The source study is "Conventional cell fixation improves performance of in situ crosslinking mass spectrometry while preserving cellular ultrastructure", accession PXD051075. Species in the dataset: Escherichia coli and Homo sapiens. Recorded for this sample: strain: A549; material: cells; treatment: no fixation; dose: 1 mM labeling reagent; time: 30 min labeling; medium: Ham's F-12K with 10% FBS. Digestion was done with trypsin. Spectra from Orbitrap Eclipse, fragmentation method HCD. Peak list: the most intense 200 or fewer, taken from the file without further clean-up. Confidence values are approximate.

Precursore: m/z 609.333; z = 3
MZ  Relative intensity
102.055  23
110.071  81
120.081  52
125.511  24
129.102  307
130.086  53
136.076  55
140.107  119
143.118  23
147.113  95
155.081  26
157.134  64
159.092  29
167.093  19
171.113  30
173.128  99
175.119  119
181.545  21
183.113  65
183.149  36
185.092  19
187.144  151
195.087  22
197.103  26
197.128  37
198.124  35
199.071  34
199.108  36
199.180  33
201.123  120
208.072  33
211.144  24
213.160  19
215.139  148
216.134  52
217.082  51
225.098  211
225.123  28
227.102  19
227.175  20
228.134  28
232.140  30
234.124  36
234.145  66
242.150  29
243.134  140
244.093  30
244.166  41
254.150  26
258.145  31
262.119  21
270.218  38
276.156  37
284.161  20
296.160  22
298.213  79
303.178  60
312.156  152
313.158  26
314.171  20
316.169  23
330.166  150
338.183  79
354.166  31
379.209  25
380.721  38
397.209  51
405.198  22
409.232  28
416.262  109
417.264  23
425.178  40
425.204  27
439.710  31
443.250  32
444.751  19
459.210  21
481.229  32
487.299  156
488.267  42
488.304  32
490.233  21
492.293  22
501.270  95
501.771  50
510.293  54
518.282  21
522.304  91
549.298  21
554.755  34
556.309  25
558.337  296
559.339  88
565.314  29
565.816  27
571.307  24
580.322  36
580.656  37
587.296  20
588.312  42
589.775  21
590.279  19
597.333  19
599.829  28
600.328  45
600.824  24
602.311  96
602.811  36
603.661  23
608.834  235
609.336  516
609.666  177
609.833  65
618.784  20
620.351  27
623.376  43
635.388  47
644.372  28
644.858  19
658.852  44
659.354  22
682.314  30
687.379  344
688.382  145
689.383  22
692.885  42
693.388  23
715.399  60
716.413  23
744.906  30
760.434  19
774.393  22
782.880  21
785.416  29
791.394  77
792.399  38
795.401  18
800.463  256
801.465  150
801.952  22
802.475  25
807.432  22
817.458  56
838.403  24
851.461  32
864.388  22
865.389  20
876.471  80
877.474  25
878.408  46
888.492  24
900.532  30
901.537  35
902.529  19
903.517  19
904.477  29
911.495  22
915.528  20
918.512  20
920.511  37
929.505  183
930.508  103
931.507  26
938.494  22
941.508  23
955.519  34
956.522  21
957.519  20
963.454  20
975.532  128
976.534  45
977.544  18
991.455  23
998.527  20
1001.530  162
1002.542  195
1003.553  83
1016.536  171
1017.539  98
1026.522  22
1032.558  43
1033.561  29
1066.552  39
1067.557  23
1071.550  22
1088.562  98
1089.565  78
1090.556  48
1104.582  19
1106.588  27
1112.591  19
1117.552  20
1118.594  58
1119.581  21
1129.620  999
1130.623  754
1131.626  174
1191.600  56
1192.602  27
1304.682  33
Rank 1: SHLK(+56.03)ITDSAGHILYSK
Conf.: fairly high
PTMs: propionylation on K4
Explained intensity: 27%
Cleavages seen: 14 of 15
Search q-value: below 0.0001
Protein: Transmembrane emp24 domain-containing protein 10 (TMED10, P49755)
Taxon: Homo sapiens
Measured neutral mass: 1824.977 Da
Residues whose order the peaks leave open: T6-D7
Fragment annotation: 110.071 (imm. H), 129.102 (y1-H2O), 130.086 (y1-NH3), 136.076 (imm. Y), 147.113 (y1), 197.103 (a2), 199.108 (y3 2+), 216.134 (y2-H2O), 225.098 (b2), 234.145 (y2), 312.156 (int ITD-H2O), 313.158 (int ITD-H2O isotope), 330.166 (int ITD), 338.183 (b3), 379.209 (int AGHI), 380.721 (y6 2+), 397.209 (y3), 409.232 (y7 2+), 444.751 (y8 2+), 488.267 (y9 2+), 510.293 (y4), 522.304 (b4), 580.322 (y15 3+), 580.656 (y15 3+ isotope), 587.296 (y11-H2O 2+), 602.311 (b11 2+), 602.811 (b11 2+ isotope), 603.661 (precursor-NH3 3+), 609.336 (precursor 3+), 609.666 (precursor 3+ isotope), 623.376 (y5), 635.388 (b5), 658.852 (b12 2+), 659.354 (b12 2+ isotope), 715.399 (b13 2+), 744.906 (y13 2+), 760.434 (y6), 817.458 (y7), 851.461 (b7), 888.492 (y8), 938.494 (b8), 975.532 (y9), 976.534 (y9 isotope), 977.544 (y9 2nd isotope), 1066.552 (b10), 1067.557 (b10 isotope), 1191.600 (y11), 1192.602 (y11 isotope), 1304.682 (y12)